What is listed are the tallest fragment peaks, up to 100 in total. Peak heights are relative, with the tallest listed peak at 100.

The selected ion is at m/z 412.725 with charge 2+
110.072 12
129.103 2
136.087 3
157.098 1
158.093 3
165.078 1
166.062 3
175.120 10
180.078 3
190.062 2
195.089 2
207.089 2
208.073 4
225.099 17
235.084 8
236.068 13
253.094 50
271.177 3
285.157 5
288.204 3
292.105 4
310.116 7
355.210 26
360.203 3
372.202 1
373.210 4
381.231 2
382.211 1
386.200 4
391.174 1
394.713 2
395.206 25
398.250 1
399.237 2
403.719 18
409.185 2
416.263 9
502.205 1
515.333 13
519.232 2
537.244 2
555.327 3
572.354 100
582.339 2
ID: DHGVQIR, very strong, 99%
Calculated monoisotopic mass: 823.4300 Da
Share of listed intensity explained: 80%
Backbone bonds with an ion: 6 of 6
Taxon: Homo sapiens
Neutral mass: 823.435 Da
Residues whose order the peaks leave open: none
Peaks accounted for:
572.354 → y5+
253.094 → b2+
355.210 → y6++
403.719 → parent-H2O++
225.099 → a2+
515.333 → y4+
110.072 → Imm-H
175.120 → y1+
416.263 → y3+
235.084 → b2-H2O+
310.116 → b3+
285.157 → int GVQ
292.105 → b3-H2O+
271.177 → y2-NH3+
158.093 → y1-NH3+
288.204 → y2+
555.327 → y5-NH3+
537.244 → b5+
409.185 → b4+
399.237 → y3-NH3+
195.089 → int HG
129.103 → int GV-CO
519.232 → b5-H2O+
398.250 → y3-H2O+
391.174 → b4-H2O+
157.098 → int GV

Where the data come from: Organism(s): Homo sapiens. The technique used to fragment the peptides was HCD.